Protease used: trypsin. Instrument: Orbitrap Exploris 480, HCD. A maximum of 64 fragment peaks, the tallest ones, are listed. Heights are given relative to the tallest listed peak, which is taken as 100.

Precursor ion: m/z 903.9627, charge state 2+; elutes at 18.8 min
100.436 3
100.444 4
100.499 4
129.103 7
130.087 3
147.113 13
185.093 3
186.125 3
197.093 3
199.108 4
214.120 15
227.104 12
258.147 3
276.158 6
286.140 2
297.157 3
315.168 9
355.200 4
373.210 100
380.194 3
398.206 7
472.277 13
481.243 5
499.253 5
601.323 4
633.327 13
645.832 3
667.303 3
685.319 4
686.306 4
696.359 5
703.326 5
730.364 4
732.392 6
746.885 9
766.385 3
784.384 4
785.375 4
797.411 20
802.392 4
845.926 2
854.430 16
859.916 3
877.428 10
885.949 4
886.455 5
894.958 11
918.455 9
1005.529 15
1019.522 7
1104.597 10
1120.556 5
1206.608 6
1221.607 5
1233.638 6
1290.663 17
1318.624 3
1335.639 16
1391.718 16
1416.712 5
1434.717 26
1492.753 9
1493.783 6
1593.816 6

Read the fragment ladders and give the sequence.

Precursor m/z = 903.9627, charge = 2+, neutral mass = 1805.911 Da.

y series read C-terminus first; origin at water plus a proton (19.018):
y1 147.113: +128.095 = K
y2 276.158: +129.045 = E
y3 373.210: +97.052 = P
y4 472.277: +99.067 = V
y5 601.323: +129.046 = E
y6 730.364: +129.041 = E
y7 877.428: +147.064 = F
y8 1005.529: +128.101 = K
y9 1104.597: +99.068 = V
y10 1233.638: +129.041 = E
y11 1290.663: +57.025 = G
y12 1391.718: +101.055 = T
y13 1492.753: +101.035 = T
y14 1593.816: +101.063 = T
How far from the last y ion to MH+? 213.10 = a gap, perhaps N + V

In the b series, reading runs from the N-terminus and begins at a proton (1.007):
b2 214.120: +213.113 = a gap, perhaps G + R, or N + V
b3 315.168: +101.048 = T
b? 703.326: +388.158 = a gap, left open
b? 802.392: +99.066 = V
b? 1206.608: +404.216 = a gap, left open
b? 1335.639: +129.031 = E
b? 1434.717: +99.078 = V
Difference between MH+ less water and the last b ion: 354.19 = a gap, left open

Result: (213.113 Da)TTTGEVKFEEVPEK, incomplete where a mass is shown.

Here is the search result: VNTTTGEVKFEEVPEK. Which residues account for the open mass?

213.113: VN, 213.111 by calculation
Whole peptide: calculated 1805.905 Da, measured 1805.911.

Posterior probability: 99%
Explained peaks: 129.10 (y1-H2O) | 130.09 (y1-NH3) | 147.11 (y1) | 186.13 (a2) | 197.09 (b2-NH3) | 199.11 (internal PE-CO) | 214.12 (b2) | 227.10 (internal PE) | 258.15 (y2-H2O) | 276.16 (y2) | 286.14 (internal GEV) | 297.16 (b3-H2O) | 315.17 (b3) | 355.20 (y3-H2O) | 373.21 (y3) | 398.21 (b4-H2O) | 472.28 (y4) | 499.25 (b5-H2O) | 601.32 (y5) | 645.83 (y11 2+) | 685.32 (b7-H2O) | 686.31 (b7-NH3) | 696.36 (y12 2+) | 703.33 (b7) | 730.36 (y6) | 746.89 (y13 2+) | 766.39 (b14 2+) | 784.38 (b8-H2O) | 785.38 (b8-NH3) | 797.41 (y14 2+) | 802.39 (b8) | 845.93 (y15-NH3 2+) | 854.43 (y15 2+) | 877.43 (y7) | 894.96 (precursor-H2O 2+) | 1005.53 (y8) | 1104.60 (y9) | 1206.61 (b11) | 1233.64 (y10) | 1290.66 (y11) | 1318.62 (b12-NH3) | 1335.64 (b12) | 1391.72 (y12) | 1416.71 (b13-H2O) | 1434.72 (b13) | 1492.75 (y13) | 1593.82 (y14)